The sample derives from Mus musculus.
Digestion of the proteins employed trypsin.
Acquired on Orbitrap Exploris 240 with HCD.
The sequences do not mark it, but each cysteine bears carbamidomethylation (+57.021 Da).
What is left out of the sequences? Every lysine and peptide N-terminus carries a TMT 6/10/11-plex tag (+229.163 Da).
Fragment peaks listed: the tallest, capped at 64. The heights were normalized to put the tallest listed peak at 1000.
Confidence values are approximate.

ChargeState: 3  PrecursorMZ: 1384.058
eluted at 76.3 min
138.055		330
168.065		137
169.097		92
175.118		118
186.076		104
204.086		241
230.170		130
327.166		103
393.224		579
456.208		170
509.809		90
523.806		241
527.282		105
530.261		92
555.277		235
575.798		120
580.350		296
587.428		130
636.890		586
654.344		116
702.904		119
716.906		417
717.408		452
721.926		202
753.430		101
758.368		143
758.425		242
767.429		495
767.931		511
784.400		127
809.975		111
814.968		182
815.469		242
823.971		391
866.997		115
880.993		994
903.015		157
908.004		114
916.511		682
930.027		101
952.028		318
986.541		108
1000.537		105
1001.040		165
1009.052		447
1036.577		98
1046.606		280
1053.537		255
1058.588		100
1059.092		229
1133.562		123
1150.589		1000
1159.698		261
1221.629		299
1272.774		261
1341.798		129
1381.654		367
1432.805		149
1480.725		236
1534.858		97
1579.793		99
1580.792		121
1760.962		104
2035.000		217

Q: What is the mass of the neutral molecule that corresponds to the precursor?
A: That works out to 4149.152 Da: (m/z − 1.00728) × 3.

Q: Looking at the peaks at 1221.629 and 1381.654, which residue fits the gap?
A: gap=160.025; residue=cysteine (C) with carbamidomethylation; residue mass=160.031

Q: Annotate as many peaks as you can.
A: y1 +R (175.118), y3 +FA (393.224), y6 +YID (784.400), y9 +PTA (1053.537), y10 +P (1150.589), y10++ (575.798), y11 +A (1221.629), y12 +C (1381.654), y13 +V (1480.725), y14 +V (1579.793), y19 (2035.000), b1 +K (587.428), b5 (1046.606), b5++ (523.806), b6 +L (1159.698), b6++ (580.350), b7 +I (1272.774), b7++ (636.890), b8 +C (1432.805), b8++ (716.906), b9++ +T (767.429), b10++ +L (823.971), b11++ +N (880.993), b12++ +A (916.511), b13++ +A (952.028), b14++ +N (1009.052), b15++ +V (1058.588), y10-NH3 (1133.562), b9-H2O++ (758.425), b10-H2O++ (814.968), b12-NH3++ (908.004), b14-NH3++ (1000.537), internal PA (169.097), internal PAGT (327.166), internal PAGTE (456.208), internal PPTAY (530.261), internal PAGTEV (555.277), tag ion (230.170), b8++ isotope (717.408), b9++ isotope (767.931), b10-H2O++ isotope (815.469), b14-NH3++ isotope (1001.040), b15++ isotope (1059.092), y14 isotope (1580.792)

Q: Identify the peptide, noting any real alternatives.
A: KCLGELICTLNAANVPAGTEVVCAPPTAYIDFAR
Assignment confidence: 0.99
Lower-ranked matches: none

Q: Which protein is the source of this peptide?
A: Triosephosphate isomerase (Tpi1, P17751), residues 20 to 53.

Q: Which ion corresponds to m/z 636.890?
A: The m/z 636.890 peak is b7++, meaning the first 7 residues (KCLGELI), charge 2+.

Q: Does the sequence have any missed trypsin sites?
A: 1 skipped, after K1.